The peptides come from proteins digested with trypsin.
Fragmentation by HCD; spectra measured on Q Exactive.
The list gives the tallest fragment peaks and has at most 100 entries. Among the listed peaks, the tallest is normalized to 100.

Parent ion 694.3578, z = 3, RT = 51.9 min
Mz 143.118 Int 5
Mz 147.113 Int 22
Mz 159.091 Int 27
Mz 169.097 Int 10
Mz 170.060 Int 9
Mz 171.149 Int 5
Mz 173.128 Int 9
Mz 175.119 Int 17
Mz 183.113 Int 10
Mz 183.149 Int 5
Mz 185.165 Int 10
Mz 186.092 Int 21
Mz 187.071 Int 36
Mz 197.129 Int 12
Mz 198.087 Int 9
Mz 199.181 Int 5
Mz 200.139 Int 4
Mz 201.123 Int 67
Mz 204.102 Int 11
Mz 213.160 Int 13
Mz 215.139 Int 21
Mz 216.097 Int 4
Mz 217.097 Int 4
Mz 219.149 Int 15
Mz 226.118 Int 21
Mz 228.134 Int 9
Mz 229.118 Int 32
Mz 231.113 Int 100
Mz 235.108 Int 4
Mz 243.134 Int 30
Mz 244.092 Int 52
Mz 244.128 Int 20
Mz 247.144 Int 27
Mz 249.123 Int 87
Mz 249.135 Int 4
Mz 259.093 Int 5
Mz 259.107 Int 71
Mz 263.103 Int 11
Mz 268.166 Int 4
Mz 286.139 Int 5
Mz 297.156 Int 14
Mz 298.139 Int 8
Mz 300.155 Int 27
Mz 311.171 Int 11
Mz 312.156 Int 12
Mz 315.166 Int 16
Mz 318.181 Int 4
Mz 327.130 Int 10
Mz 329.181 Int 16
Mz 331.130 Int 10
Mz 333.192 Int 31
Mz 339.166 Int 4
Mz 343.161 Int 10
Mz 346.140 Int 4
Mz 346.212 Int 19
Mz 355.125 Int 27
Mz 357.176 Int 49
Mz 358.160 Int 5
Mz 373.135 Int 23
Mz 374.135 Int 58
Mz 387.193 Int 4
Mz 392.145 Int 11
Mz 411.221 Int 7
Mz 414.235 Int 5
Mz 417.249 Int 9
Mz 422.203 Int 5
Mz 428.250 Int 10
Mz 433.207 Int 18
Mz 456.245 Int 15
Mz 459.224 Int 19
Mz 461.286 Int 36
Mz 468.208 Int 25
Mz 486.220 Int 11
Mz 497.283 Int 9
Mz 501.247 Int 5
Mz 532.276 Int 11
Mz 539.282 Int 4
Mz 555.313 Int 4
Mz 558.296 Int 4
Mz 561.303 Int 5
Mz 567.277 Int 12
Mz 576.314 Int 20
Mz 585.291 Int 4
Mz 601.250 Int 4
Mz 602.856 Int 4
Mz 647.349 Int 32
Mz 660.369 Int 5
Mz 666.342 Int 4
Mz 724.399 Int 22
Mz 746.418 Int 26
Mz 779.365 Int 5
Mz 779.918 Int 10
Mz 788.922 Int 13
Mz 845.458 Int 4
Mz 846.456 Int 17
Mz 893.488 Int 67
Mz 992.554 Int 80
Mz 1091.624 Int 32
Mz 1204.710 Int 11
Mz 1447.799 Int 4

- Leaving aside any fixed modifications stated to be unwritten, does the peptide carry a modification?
  No reportable modification.

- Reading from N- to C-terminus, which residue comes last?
  Lysine, written K.

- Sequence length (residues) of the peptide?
  A total of 18 residues.

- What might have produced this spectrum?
  EFDLEGGELVVFVADKWK
Reliability: 99%

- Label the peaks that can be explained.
  y1 147.11, immonium W 159.09, int. EGG 244.09, a2 249.12, b2-H2O 259.11, int. VAD 286.14, int. LEG 300.16, int. ADK 315.17, int. FVA 318.18, y2 333.19, int. VVF 346.21, int. LEGG 357.18, int. DLE 358.16, int. EGGE 373.14, b3-H2O 374.14, b3 392.15, int. VADK 414.24, int. VFVA 417.25, int. FVAD 433.21, y3 461.29, int. ADKW 501.25, y4 576.31, y10^2 602.86, y5 647.35, y13^2 724.40, y6 746.42, y14-H2O^2 779.92, y14^2 788.92, y15^2 845.46, y7 893.49, y8 992.55, y9 1091.62, y10 1204.71, y13 1447.80

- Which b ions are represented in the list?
  b3.

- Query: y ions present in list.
  y1, y2, y3, y4, y5, y6, y7, y8, y9, y10, y13, y14 and y15.

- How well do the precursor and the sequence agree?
  The m/z should be 694.3578 in theory, so the error is -0.1 ppm.

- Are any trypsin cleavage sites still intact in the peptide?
  Count: 1. Location: after K16.